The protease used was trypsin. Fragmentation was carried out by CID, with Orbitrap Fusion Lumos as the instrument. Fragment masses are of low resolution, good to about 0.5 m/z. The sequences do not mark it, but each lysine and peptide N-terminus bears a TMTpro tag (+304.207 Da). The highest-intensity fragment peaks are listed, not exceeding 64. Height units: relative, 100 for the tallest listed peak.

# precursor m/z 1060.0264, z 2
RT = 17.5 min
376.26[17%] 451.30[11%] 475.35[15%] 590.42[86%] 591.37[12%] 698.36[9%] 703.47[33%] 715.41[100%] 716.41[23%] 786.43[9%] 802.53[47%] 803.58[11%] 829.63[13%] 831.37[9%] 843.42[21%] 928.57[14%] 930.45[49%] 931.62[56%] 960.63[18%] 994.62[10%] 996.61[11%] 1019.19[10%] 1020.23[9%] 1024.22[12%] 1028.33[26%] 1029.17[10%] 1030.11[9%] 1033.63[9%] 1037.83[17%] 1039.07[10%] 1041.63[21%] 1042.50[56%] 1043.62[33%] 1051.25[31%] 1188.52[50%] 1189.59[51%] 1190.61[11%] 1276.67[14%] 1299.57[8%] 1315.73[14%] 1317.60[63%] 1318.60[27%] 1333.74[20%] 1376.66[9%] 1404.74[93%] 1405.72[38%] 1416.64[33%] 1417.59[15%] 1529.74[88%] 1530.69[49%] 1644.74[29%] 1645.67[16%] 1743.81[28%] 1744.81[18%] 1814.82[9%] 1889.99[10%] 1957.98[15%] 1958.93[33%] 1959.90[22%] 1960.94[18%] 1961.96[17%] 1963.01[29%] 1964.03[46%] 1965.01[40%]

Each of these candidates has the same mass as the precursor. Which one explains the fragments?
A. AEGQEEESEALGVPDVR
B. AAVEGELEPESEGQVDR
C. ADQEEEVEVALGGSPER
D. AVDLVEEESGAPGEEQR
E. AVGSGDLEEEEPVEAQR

Best fit: D

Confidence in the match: 0.99
Peak identities:
715.41,y6
786.43,y7
843.42,y8
930.45,y9
1188.52,y11
1317.60,y12
1416.64,y13
1529.74,y14
1644.74,y15
1743.81,y16
376.26,b1
475.35,b2
590.42,b3
703.47,b4
802.53,b5
931.62,b6
1189.59,b8
1276.67,b9
1333.74,b10
1404.74,b11
698.36,y6-NH3
1299.57,y12-H2O
1315.73,b10-H2O
1042.50,y10-NH3 or b7-H2O
1051.25,p-H2O^2
591.37,b3 M+1
716.41,y6 M+1
803.58,b5 M+1
1190.61,b8 M+1
1318.60,y12 M+1
1405.72,b11 M+1
1417.59,y13 M+1
1530.69,y14 M+1
1645.67,y15 M+1
1744.81,y16 M+1